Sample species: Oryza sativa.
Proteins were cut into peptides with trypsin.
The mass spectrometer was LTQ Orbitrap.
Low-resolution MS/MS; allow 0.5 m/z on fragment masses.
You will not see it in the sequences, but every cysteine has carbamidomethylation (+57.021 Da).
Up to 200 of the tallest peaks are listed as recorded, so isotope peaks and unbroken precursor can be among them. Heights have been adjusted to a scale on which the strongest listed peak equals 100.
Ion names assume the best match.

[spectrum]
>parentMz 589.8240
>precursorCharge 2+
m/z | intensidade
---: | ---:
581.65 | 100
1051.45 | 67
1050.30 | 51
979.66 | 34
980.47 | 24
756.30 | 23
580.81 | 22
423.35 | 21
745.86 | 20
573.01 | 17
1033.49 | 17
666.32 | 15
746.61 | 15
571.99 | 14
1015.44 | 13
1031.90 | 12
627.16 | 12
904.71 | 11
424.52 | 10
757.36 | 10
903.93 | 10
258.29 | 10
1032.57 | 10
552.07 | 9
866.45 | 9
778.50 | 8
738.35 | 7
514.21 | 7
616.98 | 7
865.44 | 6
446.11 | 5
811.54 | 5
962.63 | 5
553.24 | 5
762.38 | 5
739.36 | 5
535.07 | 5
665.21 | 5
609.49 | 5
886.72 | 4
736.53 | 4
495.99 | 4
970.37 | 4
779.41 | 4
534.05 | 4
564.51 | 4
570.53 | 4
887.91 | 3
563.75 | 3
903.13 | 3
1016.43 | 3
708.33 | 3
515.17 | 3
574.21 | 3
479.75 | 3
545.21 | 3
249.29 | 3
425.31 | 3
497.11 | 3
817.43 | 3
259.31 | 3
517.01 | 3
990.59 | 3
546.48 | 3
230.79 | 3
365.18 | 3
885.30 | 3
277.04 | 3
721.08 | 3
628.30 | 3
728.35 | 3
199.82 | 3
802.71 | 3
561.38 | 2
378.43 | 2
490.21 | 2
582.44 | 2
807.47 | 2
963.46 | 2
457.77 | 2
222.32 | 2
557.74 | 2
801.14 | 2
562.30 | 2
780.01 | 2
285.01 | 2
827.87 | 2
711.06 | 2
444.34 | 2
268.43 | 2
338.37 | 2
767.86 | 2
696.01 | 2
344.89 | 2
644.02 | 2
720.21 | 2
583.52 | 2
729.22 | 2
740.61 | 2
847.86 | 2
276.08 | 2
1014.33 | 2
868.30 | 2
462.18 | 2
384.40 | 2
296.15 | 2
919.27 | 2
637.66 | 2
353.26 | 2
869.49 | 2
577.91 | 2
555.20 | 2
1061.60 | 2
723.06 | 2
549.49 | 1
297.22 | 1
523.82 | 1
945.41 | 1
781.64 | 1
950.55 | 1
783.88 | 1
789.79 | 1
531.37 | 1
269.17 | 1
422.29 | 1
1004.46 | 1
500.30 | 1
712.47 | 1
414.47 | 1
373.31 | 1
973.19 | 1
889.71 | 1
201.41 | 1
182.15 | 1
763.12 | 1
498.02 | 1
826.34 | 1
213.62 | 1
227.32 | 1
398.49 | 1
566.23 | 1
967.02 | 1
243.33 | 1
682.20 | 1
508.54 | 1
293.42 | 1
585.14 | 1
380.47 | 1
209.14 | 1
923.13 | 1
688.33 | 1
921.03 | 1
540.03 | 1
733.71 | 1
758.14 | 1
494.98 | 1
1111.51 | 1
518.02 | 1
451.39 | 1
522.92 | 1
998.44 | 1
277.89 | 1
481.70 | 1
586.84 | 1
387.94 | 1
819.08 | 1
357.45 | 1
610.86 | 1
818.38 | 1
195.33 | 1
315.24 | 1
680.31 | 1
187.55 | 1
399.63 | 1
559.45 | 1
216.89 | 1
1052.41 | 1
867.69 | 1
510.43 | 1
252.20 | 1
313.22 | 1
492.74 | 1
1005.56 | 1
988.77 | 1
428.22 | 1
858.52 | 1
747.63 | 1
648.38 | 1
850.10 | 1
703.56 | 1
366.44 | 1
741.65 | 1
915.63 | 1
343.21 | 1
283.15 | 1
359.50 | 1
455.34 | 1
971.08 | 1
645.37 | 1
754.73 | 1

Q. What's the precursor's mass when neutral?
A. 1177.633 Da, where the mass equals 2 times (m/z − 1.00728).

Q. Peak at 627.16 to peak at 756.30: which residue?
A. The difference is 129.14, which corresponds to glutamate (E), residue mass 129.04.

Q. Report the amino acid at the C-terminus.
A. K, lysine.

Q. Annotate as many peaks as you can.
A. 581.65 [p-NH3++]; 1050.30 [y9]; 979.66 [y8]; 980.47 [y8 isotope]; 756.30 [b7]; 580.81 [p-H2O++]; 423.35 [y3]; 1033.49 [y9-NH3]; 1015.44 [b9-NH3]; 627.16 [b6]; 757.36 [b7 isotope]; 1032.57 [b9]; 552.07 [y4]; 778.50 [y6]; 738.35 [b7-H2O]; 514.21 [b5]; 865.44 [y7]; 779.41 [y6 isotope]; 1016.43 [b9-NH3 isotope]; 628.30 [b6 isotope]

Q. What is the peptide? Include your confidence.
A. KANSLLEFEK
How sure: 0.99

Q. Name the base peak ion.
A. Peak at m/z 581.65, assigned p-NH3++: the whole peptide after loss of ammonia.

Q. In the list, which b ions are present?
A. b5, b6, b7 and b9.

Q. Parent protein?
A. Cysteine proteinase inhibitor 1 (Os01g0803200, P09229), residues 75 to 84 (other genes whose proteins hold it: 1).

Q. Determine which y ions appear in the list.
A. y3, y4, y6, y7, y8 and y9.